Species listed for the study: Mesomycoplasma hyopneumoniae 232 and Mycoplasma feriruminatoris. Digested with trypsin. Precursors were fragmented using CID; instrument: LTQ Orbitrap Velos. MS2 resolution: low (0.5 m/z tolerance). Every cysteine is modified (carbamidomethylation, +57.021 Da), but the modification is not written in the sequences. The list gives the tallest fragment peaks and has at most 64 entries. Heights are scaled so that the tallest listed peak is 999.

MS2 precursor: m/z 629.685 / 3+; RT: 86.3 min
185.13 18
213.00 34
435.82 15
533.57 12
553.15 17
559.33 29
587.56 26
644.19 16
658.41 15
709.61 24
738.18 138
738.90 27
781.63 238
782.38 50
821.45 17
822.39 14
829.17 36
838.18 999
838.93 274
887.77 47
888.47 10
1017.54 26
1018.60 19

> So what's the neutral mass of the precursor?
First m/z − 1.00728, then × 3: 1886.033 Da.

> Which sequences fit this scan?
IVLSGMLRPVPSDFIDK, 0.99

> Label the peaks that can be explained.
213.00: b2, 559.33: y15^3, 587.56: y10^2, 709.61: y12^2, 738.18: y13^2, 781.63: y14^2, 821.45: y7, 829.17: y15-18^2, 838.18: y15^2, 887.77: y16^2, 1017.54: y9, 1018.60: y9+i